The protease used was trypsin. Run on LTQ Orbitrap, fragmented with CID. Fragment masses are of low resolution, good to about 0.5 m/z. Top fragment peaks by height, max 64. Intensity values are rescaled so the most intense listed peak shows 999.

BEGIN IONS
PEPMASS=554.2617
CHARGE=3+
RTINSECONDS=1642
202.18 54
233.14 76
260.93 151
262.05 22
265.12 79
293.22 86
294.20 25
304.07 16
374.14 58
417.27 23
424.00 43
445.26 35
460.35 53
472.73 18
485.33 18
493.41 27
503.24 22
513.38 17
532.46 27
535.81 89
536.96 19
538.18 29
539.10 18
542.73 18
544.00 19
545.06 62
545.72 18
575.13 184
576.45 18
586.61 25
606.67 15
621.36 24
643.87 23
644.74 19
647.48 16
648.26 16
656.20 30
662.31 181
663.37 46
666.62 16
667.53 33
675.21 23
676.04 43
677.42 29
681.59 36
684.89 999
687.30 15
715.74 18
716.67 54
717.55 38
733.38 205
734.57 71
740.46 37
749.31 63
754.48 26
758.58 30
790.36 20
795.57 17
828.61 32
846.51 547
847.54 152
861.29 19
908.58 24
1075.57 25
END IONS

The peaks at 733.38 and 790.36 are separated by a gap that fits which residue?
The distance between the peaks is 56.98, which fits the residue mass of glycine (G), 57.02.

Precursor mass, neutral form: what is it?
Take the m/z, subtract 1.00728, multiply what remains by 3, and you get 1659.763 Da.

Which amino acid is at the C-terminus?
The residue is lysine (K).

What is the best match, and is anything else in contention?
YEGYYGGIHPTEFK - 99%

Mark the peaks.
265.12 (a2); 293.22 (b2); 493.41 (y9 2+); 575.13 (y10 2+); 621.36 (y5); 733.38 (b6); 734.57 (b6 isotope); 758.58 (y6); 790.36 (b7)

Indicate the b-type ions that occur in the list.
b2, b6 and b7.